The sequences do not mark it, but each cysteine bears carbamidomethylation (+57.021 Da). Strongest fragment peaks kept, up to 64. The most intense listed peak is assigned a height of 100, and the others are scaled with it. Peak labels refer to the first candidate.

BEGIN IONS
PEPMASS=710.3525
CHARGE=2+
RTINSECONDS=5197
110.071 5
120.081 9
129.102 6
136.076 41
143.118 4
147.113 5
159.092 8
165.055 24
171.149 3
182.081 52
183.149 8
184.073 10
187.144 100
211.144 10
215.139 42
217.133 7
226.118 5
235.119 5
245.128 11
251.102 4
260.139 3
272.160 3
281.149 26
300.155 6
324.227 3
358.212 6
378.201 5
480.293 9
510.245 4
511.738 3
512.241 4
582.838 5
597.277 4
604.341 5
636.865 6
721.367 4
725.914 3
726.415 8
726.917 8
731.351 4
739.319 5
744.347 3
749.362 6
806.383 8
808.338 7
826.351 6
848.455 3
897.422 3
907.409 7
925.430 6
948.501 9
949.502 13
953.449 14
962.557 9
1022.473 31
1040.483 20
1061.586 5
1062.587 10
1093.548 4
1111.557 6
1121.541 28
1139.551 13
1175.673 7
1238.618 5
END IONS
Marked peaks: 182.08 y1 +Y; 281.15 y2 +V; 215.14 b2 +TL; 378.20 b3 +Y; 749.36 b6 +FSH; 806.38 b7 +G; 953.45 b8 +F; 1040.48 b9 +S; 1139.55 b10 +V; 1238.62 b11 +V; 731.35 b6-H2O; 1022.47 b9-H2O; 511.74 b9-H2O++; 1121.54 b10-H2O; 187.14 a2; 721.37 a6; 1111.56 a10; 110.07 imm(H); 120.08 imm(F); 136.08 imm(Y); 512.24 b9-H2O++ 13C
Suggested sequence: TLYFSHGFSVVY
Reliability: 0.99
Runners-up: none close
Modifications: none
Molecular formula: C70H94N14O18
Intensity explained: 60%
Bond coverage: 8 of 11
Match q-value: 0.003
From protein: Ketol-acid reductoisomerase, mitochondrial (A0A0F7SK34)
Species: Phaffia rhodozyma

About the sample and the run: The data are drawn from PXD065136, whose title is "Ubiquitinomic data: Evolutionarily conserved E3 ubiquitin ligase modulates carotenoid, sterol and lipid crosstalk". Taxonomy: Phaffia rhodozyma. The sample: strain: CBS 6938; genotype: wild type; material: cells; time: 12 h culture; extract: K-ε-GG ubiquitin remnant peptide enrichment. The peptides come from proteins digested with trypsin. Measured on Q Exactive HF-X (HCD).